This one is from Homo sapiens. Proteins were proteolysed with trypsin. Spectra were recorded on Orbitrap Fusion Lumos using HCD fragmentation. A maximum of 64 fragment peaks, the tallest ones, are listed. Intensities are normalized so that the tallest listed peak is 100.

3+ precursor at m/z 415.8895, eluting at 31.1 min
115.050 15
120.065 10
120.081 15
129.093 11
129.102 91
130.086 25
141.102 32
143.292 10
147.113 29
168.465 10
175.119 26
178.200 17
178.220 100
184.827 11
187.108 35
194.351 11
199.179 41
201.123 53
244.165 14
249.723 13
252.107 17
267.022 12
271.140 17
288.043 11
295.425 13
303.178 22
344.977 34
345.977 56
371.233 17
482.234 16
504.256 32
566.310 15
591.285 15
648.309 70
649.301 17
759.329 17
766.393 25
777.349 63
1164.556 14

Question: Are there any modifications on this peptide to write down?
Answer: Affirmative: a diglycine remnant of ubiquitin on K3.

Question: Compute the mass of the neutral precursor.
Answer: The expression (m/z − 1.00728) × 3 evaluates to 1244.647 Da.

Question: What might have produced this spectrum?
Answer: LLK(gg)EGSSNQR
ID confidence: very high, 99%

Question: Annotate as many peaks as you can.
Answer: y1 (175.119), y2 (303.178), y4 (504.256), y5 (591.285), y6 (648.309), y7 (777.349), a2 (199.179)